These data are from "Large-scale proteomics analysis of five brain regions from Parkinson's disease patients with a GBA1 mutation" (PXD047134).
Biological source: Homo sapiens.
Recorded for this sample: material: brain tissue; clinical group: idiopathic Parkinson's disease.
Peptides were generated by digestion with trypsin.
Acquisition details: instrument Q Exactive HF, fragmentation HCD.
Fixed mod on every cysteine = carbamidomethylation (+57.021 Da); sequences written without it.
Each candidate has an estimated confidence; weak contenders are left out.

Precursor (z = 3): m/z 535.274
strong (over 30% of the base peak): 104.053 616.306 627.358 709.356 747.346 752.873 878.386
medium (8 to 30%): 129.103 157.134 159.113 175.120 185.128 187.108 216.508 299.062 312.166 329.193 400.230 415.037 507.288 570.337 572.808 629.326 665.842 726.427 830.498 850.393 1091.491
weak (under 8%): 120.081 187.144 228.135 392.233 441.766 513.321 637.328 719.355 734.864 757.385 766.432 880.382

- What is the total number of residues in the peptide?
  The peptide is 16 residues long.

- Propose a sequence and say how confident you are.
  #1 VSSGEMMVGGLAPGRR: 99%

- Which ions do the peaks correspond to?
  - y1 +R, 175.120
- y8++, 392.233
- y9++ +V, 441.766
- y10++ +M, 507.288
- y11++ +M, 572.808
- y12++ +E, 637.328
- y13++ +G, 665.842
- y14++ +S, 709.356
- y15++ +S, 752.873
- b2 +VS, 187.108
- y8-NH3, 766.432
- a2, 159.113
- internal LA-CO, 157.134
- internal LA, 185.128
- internal GGL, 228.135
- M immonium, 104.053